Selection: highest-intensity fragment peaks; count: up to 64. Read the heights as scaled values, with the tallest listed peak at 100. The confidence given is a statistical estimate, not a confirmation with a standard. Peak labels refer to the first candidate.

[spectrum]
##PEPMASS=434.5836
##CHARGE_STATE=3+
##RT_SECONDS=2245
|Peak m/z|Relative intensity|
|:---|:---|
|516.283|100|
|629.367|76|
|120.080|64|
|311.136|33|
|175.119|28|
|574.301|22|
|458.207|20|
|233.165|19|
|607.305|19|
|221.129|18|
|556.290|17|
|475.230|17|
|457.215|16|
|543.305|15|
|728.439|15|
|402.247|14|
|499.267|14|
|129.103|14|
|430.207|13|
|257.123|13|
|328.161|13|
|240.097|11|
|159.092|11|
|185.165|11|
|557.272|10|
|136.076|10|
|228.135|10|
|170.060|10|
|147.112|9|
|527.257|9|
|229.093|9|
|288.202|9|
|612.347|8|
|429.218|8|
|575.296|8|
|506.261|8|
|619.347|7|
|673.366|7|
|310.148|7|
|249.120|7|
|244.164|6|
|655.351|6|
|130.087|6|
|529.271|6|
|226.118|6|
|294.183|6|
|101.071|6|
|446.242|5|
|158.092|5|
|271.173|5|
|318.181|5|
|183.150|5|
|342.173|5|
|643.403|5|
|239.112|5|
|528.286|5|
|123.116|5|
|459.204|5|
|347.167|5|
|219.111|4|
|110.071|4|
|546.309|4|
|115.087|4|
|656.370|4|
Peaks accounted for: 175.119: y1; 288.202: y2; 402.247: y3; 516.283: y4; 629.367: y5; 728.439: y6; 257.123: b2; 328.161: b3; 475.230: b4; 574.301: b5; 673.366: b6; 158.092: y1-NH3; 271.173: y2-NH3; 499.267: y4-NH3; 612.347: y5-NH3; 239.112: b2-H2O; 240.097: b2-NH3; 310.148: b3-H2O; 311.136: b3-NH3; 457.215: b4-H2O; 458.207: b4-NH3; 556.290: b5-H2O; 557.272: b5-NH3; 655.351: b6-H2O; 101.071: a1; 219.111: AF internal; 228.135: IN internal; 229.093: NN internal; 318.181: AFV internal; 446.242: QAFV internal; 120.080: imm F
Call: QQAFVVINNLR (secure, 99%)
PTMs: none
Formula: C58H96N18O16
Monoisotopic mass: 1300.7252 Da
Mass error: +2.9 ppm
Share of listed intensity explained: 68%
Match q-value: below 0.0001
Stretches of unproven order: none

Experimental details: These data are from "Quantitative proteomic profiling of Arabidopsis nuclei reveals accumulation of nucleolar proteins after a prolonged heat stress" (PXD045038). Organism(s): Arabidopsis thaliana. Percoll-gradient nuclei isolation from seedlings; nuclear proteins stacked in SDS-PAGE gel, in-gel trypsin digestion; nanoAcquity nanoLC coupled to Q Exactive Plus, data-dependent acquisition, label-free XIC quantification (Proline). Recorded for this sample: strain: Col-0; material: seedling nuclei; time: 15-day-old seedlings; medium: MS medium with 1% sucrose; extract: nuclear protein extract. Digested with trypsin. What were the spectra measured on? Q Exactive Plus.